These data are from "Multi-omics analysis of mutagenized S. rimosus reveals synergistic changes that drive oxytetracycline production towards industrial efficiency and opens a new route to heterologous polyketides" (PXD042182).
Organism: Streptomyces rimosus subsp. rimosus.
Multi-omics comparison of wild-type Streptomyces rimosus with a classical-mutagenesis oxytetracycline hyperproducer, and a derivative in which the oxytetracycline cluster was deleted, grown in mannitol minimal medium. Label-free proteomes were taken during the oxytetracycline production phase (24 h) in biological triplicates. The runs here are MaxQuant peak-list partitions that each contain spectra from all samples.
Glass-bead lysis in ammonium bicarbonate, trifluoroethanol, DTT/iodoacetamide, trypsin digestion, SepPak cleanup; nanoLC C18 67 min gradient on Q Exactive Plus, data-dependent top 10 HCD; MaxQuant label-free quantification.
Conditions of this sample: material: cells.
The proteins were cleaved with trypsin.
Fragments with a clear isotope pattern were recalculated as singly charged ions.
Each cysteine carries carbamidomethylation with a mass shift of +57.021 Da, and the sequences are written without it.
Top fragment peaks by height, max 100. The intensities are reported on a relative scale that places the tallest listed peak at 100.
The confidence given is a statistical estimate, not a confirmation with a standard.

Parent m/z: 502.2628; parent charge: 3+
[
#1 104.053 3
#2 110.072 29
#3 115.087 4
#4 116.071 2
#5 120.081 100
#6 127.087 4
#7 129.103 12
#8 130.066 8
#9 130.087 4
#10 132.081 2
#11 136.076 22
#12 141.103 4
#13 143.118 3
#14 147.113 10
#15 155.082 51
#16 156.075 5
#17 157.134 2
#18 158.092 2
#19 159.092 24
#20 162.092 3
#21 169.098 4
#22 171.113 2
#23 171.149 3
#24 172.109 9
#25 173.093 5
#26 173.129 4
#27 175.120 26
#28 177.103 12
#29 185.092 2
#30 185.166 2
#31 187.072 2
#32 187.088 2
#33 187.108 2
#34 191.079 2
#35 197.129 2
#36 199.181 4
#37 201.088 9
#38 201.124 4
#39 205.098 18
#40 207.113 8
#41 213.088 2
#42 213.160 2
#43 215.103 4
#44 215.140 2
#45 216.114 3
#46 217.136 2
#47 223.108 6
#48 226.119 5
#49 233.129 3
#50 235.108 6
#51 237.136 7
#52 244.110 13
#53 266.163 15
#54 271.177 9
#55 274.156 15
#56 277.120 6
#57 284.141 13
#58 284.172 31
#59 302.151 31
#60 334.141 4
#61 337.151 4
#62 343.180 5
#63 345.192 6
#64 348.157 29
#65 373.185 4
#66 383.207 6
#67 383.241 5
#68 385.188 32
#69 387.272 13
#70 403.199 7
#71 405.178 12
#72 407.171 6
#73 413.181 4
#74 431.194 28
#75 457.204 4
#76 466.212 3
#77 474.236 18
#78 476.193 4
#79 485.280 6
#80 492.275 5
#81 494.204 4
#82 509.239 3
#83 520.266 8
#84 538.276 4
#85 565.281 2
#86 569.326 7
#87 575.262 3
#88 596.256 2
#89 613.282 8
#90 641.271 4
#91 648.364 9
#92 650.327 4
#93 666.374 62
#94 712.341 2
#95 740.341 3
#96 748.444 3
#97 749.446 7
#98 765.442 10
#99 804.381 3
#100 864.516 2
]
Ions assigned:
y1: 147.113
y2: 284.172
y3: 383.241
y4: 569.326
y5: 666.374
y6: 765.442
y7: 864.516
b2: 235.108
b5: 641.271
b6: 740.341
y1-H2O: 129.103
y1-NH3: 130.087
y2-H2O: 266.163
a2: 207.113
a5: 613.282
internal GWV: 343.180
internal VPW: 383.207
internal YGW: 407.171
internal SYGW: 494.204
internal PWVH: 520.266
H immonium: 110.072
F immonium: 120.081
Y immonium: 136.076
W immonium: 159.092
Matches:
  FSYGWVVPWVHK, 0.99
Modifications: none
Theoretical neutral mass: 1503.7663 Da
Precursor mass error: +0.2 ppm
Bonds covered: 8 of 11
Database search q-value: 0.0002
Protein match: Trehalase (SRIMR7_32315, A0ABY3Z963)
Species: Streptomyces rimosus
Residues whose order the peaks leave open: F1-S2, Y3-W5